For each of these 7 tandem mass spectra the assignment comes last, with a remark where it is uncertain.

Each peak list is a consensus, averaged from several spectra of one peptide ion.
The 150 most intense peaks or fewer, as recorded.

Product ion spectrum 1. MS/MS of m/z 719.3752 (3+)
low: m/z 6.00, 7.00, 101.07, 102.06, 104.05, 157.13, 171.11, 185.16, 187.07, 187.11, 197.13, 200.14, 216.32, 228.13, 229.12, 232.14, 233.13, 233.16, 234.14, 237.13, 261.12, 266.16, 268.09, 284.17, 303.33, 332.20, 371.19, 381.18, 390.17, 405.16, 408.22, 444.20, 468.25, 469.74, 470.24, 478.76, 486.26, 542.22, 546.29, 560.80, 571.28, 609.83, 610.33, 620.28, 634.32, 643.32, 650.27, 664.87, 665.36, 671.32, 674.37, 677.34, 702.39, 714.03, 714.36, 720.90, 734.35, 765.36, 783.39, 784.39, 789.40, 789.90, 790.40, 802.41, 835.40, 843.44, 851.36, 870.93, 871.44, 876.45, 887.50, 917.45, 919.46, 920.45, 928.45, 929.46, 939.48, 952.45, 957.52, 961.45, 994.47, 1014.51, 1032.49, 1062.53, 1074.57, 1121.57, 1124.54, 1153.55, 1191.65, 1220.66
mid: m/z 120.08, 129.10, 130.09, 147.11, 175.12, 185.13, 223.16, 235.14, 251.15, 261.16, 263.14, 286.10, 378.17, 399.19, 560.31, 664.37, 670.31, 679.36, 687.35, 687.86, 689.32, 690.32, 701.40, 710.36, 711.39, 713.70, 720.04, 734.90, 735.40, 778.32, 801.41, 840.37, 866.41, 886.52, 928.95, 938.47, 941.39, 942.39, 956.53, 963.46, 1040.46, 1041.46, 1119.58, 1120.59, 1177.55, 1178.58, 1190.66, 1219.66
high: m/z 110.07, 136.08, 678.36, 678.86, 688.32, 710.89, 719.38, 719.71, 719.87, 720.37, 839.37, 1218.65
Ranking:
- YPERPLSLYVHIPFC(+57.02)HK, high
Theoretical neutral mass: 2155.1037 Da
Explained intensity: 48%
Annotated peaks:
* 719.38 = prec³⁺
* 688.32 = y5
* 110.07 = Imm-H
* 136.08 = Imm-Y
* 678.36 = b11²⁺
* 678.86 = b11²⁺ iso1
* 1218.65 = b10
* 719.71 = prec³⁺ iso1
* 129.10 = y1-H2O
* 689.32 = y5 iso1
* 720.04 = prec³⁺ iso2
* 1219.66 = b10 iso1
* 147.11 = y1
* 801.41 = y6
* 120.08 = Imm-F
* 1119.58 = b9
* 679.36 = b11²⁺ iso2
* 938.47 = y7
* 956.53 = b8
* 734.90 = b12²⁺
* 713.70 = prec-NH3³⁺
* 735.40 = b12²⁺ iso1
* 1120.59 = b9 iso1
* 130.09 = y1-NH3
* 1190.66 = a10
* 690.32 = y5 iso2
* 802.41 = y6 iso1
* 284.17 = y2
* 542.22 = internal PFC(+57.02)H
* 1220.66 = b10 iso2
* 478.76 = b8²⁺
* 609.83 = b10²⁺
* 469.74 = y7²⁺
* 102.06 = Imm-E
* 444.20 = y3
* 939.48 = y7 iso1
* 261.12 = b2
* 266.16 = y2-H2O
* 714.03 = prec-NH3³⁺ iso1
* 1191.65 = a10 iso1
* 233.13 = a2
* 957.52 = b8 iso1
* 610.33 = b10²⁺ iso1
* 843.44 = b7
* 714.36 = prec-NH3³⁺ iso2
* 643.32 = b5
* 405.16 = internal PFC(+57.02)
* 470.24 = y7²⁺ iso1
* 390.17 = b3

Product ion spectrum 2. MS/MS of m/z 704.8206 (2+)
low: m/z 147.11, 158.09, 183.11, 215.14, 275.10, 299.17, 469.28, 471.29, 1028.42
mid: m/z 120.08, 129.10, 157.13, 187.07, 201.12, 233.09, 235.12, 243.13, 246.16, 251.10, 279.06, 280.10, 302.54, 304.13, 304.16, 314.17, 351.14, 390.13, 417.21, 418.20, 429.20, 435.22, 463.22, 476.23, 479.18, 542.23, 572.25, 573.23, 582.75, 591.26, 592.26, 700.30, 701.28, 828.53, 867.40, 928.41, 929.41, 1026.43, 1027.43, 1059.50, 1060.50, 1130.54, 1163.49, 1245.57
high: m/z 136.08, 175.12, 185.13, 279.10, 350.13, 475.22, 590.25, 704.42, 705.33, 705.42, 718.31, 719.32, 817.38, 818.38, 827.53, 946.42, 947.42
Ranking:
- YDALEVQN(+0.98)GNER, high
Theoretical neutral mass: 1407.6266 Da
Explained intensity: 74%
Annotated peaks:
* 279.10 = b2
* 350.13 = b3
* 475.22 = y4
* 946.42 = y8
* 817.38 = y7
* 590.25 = y5
* 718.31 = y6
* 136.08 = Imm-Y
* 175.12 = y1
* 947.42 = y8 iso1
* 818.38 = y7 iso1
* 719.32 = y6 iso1
* 185.13 = internal AL
* 701.28 = y6-NH3
* 1059.50 = y9
* 157.13 = internal AL-CO
* 251.10 = a2
* 1130.54 = y10
* 314.17 = internal ALE
* 476.23 = y4 iso1
* 280.10 = b2 iso1
* 243.13 = internal LE
* 928.41 = y8-H2O
* 1060.50 = y9 iso1
* 591.26 = y5 iso1
* 700.30 = y6-H2O
* 573.23 = y5-NH3
* 351.14 = b3 iso1
* 429.20 = internal DALE
* 929.41 = y8-H2O iso1
* 572.25 = y5-H2O
* 435.22 = a4
* 592.26 = y5 iso2
* 463.22 = b4
* 1245.57 = y11
* 187.07 = internal DA
* 304.16 = y2
* 418.20 = y3
* 215.14 = internal LE-CO
* 158.09 = y1-NH3

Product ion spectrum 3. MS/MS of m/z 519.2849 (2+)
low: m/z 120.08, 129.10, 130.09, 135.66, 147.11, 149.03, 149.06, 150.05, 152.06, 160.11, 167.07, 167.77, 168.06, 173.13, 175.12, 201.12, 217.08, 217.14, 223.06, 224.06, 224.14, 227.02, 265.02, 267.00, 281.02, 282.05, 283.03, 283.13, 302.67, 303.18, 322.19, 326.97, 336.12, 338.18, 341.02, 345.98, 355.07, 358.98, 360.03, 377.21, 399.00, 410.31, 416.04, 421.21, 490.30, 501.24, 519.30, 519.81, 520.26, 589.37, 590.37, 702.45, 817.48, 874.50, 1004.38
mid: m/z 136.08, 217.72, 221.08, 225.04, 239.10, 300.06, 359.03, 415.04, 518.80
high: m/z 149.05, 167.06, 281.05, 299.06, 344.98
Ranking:
- YGDIVLTTR, fairly high
Theoretical neutral mass: 1036.5553 Da
Explained intensity: 9%
Annotated peaks:
* 136.08 = Imm-Y
* 589.37 = y5
* 336.12 = b3
* 490.30 = y4
* 175.12 = y1
* 874.50 = y8
* 817.48 = y7
* 702.45 = y6
* 590.37 = y5 iso1
* 377.21 = y3

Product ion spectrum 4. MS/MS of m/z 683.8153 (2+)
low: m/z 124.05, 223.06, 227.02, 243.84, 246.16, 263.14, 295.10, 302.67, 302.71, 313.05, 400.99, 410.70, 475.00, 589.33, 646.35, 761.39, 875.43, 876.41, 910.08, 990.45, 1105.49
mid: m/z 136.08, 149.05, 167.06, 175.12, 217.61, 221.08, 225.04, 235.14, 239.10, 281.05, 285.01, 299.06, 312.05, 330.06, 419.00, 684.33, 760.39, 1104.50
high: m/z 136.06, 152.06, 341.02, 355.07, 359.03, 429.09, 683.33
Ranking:
- VYNN(+0.98)DNGTEIAR, medium
- VYNNDN(+0.98)GTEIAR, very low
Annotated peaks for the first candidate:
* 136.08 = Imm-Y
* 235.14 = a2
* 1104.50 = y10
* 175.12 = y1
* 760.39 = y7
* 990.45 = y9
* 761.39 = y7 iso1
* 646.35 = y6
* 875.43 = y8
* 589.33 = y5
* 1105.49 = y10 iso1
* 263.14 = b2
* 246.16 = y2

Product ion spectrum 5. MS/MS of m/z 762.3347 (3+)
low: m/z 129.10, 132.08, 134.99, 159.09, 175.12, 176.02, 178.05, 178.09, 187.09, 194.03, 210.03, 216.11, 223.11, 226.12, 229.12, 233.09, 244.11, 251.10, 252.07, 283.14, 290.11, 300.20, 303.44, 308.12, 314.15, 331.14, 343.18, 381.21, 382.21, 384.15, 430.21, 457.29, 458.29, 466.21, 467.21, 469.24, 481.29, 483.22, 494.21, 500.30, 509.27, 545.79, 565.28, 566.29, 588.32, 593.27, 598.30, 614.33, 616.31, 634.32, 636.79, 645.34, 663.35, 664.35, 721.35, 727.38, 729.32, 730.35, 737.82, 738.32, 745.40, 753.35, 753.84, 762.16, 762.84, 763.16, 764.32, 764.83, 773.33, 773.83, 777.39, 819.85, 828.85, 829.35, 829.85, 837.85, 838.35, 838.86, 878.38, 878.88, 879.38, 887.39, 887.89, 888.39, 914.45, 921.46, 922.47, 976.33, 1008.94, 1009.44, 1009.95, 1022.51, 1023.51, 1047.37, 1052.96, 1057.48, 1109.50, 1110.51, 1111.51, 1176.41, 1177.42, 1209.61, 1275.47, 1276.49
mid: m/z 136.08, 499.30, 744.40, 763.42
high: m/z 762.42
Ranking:
- YSGWVEAFDNDEHYDPGKR, fairly high
Theoretical neutral mass: 2283.9821 Da
Explained intensity: 21%
Annotated peaks:
* 136.08 = Imm-Y
* 159.09 = Imm-W
* 466.21 = a4
* 837.85 = y14-H2O²⁺
* 887.39 = y15-H2O²⁺
* 838.35 = y14-H2O²⁺ iso1
* 887.89 = y15-H2O²⁺ iso1
* 223.11 = a2
* 251.10 = b2
* 457.29 = y4
* 290.11 = b3-H2O
* 331.14 = internal SGW
* 494.21 = b4
* 175.12 = y1
* 737.82 = y12-H2O²⁺
* 888.39 = y15-H2O²⁺ iso2
* 308.12 = b3
* 838.86 = y14-H2O²⁺ iso2
* 467.21 = a4 iso1
* 738.32 = y12-H2O²⁺ iso1
* 565.28 = a5
* 430.21 = internal SGWV
* 1052.96 = y18-NH3²⁺
* 458.29 = y4 iso1
* 593.27 = b5
* 233.09 = b2-H2O
* 343.18 = internal GWV

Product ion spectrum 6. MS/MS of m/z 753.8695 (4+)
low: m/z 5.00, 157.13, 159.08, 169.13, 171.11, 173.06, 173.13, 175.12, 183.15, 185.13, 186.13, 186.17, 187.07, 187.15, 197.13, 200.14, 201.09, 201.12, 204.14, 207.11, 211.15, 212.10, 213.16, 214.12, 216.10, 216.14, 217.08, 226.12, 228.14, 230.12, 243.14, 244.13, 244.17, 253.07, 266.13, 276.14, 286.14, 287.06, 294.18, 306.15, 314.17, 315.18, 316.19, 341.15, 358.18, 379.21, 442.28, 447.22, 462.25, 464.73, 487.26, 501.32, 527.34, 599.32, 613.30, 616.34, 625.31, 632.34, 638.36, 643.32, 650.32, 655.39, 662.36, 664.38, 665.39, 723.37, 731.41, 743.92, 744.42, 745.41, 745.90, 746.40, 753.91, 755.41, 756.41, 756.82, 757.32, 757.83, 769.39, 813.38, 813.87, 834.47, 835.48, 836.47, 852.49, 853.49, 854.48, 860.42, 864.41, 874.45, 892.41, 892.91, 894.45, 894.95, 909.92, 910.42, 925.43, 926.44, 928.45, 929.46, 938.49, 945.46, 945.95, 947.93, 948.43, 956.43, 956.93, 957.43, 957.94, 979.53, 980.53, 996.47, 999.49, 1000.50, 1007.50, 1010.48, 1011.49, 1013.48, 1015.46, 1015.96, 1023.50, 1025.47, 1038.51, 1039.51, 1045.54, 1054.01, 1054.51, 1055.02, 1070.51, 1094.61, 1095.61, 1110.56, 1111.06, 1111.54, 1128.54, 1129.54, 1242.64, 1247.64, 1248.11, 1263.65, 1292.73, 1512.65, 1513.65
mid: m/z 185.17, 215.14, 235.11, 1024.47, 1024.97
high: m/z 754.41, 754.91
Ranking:
- YAALTGSELSMTFNFHHLKVDYPGGEK, fairly high
Theoretical neutral mass: 3011.4487 Da
Explained intensity: 10%
Annotated peaks:
* 235.11 = b2
* 207.11 = a2
* 1054.51 = y18²⁺ iso1
* 306.15 = b3
* 1054.01 = y18²⁺
* 487.26 = y5
* 650.32 = y6
* 1110.56 = y19²⁺
* 1055.02 = y18²⁺ iso2
* 945.95 = b17-NH3²⁺
* 1111.06 = y19²⁺ iso1
* 894.45 = y15²⁺
* 244.13 = y5²⁺
* 864.41 = y8
* 1111.54 = y19²⁺ iso2
* 1242.64 = y11
* 894.95 = y15²⁺ iso1

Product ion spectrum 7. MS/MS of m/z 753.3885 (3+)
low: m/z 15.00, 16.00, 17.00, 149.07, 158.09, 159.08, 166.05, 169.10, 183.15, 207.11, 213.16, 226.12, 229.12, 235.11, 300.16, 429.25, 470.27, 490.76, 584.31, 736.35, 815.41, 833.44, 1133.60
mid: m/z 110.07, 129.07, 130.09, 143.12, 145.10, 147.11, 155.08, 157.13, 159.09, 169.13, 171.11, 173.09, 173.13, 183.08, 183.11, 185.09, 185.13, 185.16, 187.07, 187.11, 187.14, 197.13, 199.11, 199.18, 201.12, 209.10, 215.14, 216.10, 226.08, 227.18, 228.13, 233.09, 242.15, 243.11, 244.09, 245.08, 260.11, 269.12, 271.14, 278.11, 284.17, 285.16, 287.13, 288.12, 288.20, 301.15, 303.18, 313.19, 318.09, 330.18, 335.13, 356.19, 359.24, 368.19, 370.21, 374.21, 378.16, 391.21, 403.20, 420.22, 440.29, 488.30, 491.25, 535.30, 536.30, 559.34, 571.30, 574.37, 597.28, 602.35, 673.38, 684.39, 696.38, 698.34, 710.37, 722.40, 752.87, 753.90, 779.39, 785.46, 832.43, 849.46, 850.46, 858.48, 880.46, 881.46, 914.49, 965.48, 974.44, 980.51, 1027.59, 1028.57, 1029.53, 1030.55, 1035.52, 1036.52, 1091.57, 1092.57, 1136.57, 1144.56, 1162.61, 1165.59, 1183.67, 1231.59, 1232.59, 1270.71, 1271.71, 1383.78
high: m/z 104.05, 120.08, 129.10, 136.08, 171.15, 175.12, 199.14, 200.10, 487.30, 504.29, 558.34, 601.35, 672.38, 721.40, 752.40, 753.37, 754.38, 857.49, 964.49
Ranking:
- VVIGSDIETLSDDELANLAQR, high
Theoretical neutral mass: 2257.1438 Da
Explained intensity: 24%
Annotated peaks:
* 175.12 = y1
* 672.38 = y6
* 601.35 = y5
* 171.15 = a2
* 487.30 = y4
* 199.14 = b2
* 374.21 = y3
* 1231.59 = y11
* 785.46 = y7
* 303.18 = y2
* 673.38 = y6 iso1
* 914.49 = b9
* 1027.59 = b10
* 571.30 = b6
* 1029.53 = y9
* 1232.59 = y11 iso1
* 370.21 = internal ANLA
* 1144.56 = y10
* 602.35 = y5 iso1
* 313.19 = internal LAQ
* 318.09 = internal SDD
* 779.39 = y14-NH3²⁺
* 488.30 = y4 iso1
* 684.39 = b7
* 158.09 = y1-NH3
* 584.31 = y5-NH3
* 470.27 = y4-NH3

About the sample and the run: The sample is from Escherichia coli. The technique used to fragment the peptides was HCD.